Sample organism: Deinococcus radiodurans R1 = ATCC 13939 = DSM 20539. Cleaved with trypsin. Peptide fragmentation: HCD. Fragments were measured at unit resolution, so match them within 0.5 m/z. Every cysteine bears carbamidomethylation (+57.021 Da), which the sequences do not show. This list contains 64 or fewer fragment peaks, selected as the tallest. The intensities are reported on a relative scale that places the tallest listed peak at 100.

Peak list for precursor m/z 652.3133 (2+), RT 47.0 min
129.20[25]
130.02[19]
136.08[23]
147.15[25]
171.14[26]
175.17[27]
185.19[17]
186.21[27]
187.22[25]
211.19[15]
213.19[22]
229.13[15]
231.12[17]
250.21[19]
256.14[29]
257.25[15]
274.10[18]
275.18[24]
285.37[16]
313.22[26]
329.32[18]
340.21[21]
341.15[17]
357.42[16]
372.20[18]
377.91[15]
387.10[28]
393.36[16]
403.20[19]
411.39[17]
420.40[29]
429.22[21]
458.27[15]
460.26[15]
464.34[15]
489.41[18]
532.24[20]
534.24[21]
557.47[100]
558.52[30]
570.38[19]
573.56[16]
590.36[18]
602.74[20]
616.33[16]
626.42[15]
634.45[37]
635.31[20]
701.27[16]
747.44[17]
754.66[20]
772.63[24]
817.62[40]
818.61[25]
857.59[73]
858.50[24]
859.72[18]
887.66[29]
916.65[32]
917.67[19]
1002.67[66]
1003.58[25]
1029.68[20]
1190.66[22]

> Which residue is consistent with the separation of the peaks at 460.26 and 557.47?
The peaks are 97.21 apart, matching proline (P) with residue mass 97.05.

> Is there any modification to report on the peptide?
No, nothing to report.

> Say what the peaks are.
y1	147.15
y4	460.26
y5	557.47
y7	772.63
y7^2	387.10
y8	887.66
y9	1002.67
y11	1190.66
b2	171.14
b5	532.24
b7	747.44
y1-H2O	129.20
y3-H2O	329.32
y5+i	558.52
y9+i	1003.58

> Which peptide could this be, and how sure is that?
LGMDDSQPIEAK (0.99)

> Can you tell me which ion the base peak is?
The signal at m/z 557.47 corresponds to y5, namely the last 5 residues (PIEAK), charge 1+.

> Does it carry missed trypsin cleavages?
No missed sites.

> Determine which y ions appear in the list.
y1, y4, y5, y7, y8, y9 and y11.

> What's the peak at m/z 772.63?
m/z 772.63 is due to y7, that is, the last 7 residues (SQPIEAK), charge 1+.